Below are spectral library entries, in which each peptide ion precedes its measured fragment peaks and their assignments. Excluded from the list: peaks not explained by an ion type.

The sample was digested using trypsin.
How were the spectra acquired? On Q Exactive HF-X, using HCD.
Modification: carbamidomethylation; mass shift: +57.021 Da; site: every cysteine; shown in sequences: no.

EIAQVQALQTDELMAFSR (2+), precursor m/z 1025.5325
101.073=30.1 (Q immonium)
175.122=75.8 (y(1))
215.142=45.6 (a(2))
243.137=42.8 (b(2))
262.154=40.5 (y(2))
296.165=33.8 (b(3)-H2O)
299.176=26.7 (internal-AQV)
313.191=36.7 (internal-IAQ)
314.174=21.2 (b(3))
409.224=44.4 (y(3))
424.226=48.0 (b(4)-H2O)
442.234=60.7 (b(4))
480.264=54.6 (y(4))
523.297=36.0 (b(5)-H2O)
541.306=46.6 (b(5))
722.394=27.7 (b(7)-H2O)
740.406=25.7 (b(7))
968.466=30.7 (y(8))
1180.548=20.1 (y(10)-NH3)
1197.578=100.0 (y(10))
1310.662=94.3 (y(11))
1381.700=98.2 (y(12))
1492.739=29.0 (y(13)-NH3)
1509.757=94.3 (y(13))
1608.838=40.6 (y(14))
Certainty: 99%

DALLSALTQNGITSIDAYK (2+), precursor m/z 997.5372
129.104=4.4 (y(1)-H2O)
130.088=5.2 (y(1)-NH3)
147.115=11.4 (y(1))
159.079=5.4 (a(2))
185.131=5.3 (internal-AL)
187.074=25.3 (b(2))
201.126=4.7 (internal-LS)
227.179=3.3 (internal-LL)
272.164=17.9 (a(3))
298.216=3.8 (internal-ALL)
300.160=100.0 (b(3))
310.180=16.2 (y(2))
373.213=3.9 (internal-SALT)
381.219=13.5 (y(3))
385.252=8.5 (a(4))
387.193=11.6 (internal-SIDA)
413.246=27.1 (b(4))
482.267=11.9 (b(5)-H2O)
496.246=32.1 (y(4))
500.279=13.9 (b(5))
543.322=4.6 (a(6))
553.306=39.9 (b(6)-H2O)
571.317=31.3 (b(6))
609.332=10.8 (y(5))
666.393=5.5 (b(7)-H2O)
684.404=15.1 (b(7))
696.366=23.0 (y(6))
767.440=7.5 (b(8)-H2O)
785.451=9.1 (b(8))
797.415=37.9 (y(7))
910.499=5.7 (y(8))
967.523=36.8 (y(9))
1192.601=4.3 (y(11)-NH3)
1293.653=4.9 (y(12)-NH3)
1406.736=4.2 (y(13)-NH3)
1564.799=5.1 (y(15)-NH3)
Certainty: 99%

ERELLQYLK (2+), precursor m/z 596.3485
101.073=12.7 (Q immonium)
102.057=8.5 (a(1))
129.104=69.5 (y(1)-H2O)
130.088=50.9 (y(1)-NH3)
136.078=92.4 (Y immonium)
147.115=100.0 (y(1))
242.190=7.5 (y(2)-H2O)
260.201=53.7 (y(2))
286.155=6.5 (b(2))
385.220=26.7 (b(6)++)
423.267=24.0 (y(3))
466.751=13.0 (b(7)++)
528.282=10.7 (b(4))
531.827=29.7 (y(8)++)
551.330=7.8 (y(4))
587.345=38.8 (precursor-H2O++)
641.372=29.9 (b(5))
664.410=5.4 (y(5))
751.427=7.3 (b(6)-H2O)
769.432=88.3 (b(6))
904.504=30.2 (a(7))
906.539=5.4 (y(7))
914.483=5.7 (b(7)-H2O)
932.497=86.0 (b(7))
1017.586=26.2 (a(8))
1045.582=45.9 (b(8))
Certainty: 99%